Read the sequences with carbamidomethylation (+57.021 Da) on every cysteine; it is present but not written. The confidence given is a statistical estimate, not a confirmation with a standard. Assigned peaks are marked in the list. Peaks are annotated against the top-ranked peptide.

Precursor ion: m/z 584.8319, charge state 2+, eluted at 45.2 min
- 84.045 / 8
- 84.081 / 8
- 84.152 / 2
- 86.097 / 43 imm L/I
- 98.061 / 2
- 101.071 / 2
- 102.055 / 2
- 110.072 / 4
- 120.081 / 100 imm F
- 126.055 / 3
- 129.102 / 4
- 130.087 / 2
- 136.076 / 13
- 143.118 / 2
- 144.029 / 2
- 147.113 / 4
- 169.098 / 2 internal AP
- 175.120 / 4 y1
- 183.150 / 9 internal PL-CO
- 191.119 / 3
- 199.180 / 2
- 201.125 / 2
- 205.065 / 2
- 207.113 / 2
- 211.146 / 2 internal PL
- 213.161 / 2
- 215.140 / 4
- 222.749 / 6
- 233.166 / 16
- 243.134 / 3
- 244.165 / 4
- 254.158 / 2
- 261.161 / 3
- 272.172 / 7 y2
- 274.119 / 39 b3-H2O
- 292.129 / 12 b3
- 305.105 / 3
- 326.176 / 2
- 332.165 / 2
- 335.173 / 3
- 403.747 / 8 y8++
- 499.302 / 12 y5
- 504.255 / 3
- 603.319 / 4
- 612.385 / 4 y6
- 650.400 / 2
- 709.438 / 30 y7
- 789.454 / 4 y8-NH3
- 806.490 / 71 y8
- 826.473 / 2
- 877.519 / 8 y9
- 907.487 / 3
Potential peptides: {"GSFAPPLGGLPR": "99%"}
Formula: C54H85N15O14 | Calculated monoisotopic mass: 1167.6400 Da | Matched intensity: 73% | Backbone bonds with an ion: 7 of 11 | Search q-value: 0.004 | Source protein: Proteasome inhibitor PI31 subunit (SMACR_12851, A0A8S8ZTG3) | Position in protein: 313-324 | Taxon: Sordaria macrospora | Precursor neutral mass: 1167.649 Da | Order not fixed by the main ion series: G1-F3, G8-L10

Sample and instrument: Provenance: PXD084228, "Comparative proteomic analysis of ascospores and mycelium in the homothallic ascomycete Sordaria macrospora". The biological source of the sample is Sordaria macrospora. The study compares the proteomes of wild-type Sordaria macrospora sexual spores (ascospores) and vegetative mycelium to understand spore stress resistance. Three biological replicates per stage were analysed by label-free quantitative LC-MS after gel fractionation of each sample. Sample conditions: genotype: wild type; medium: SWG medium. Enzymatic digestion was performed using trypsin. MS2 spectra: HCD, acquired on Q Exactive HF.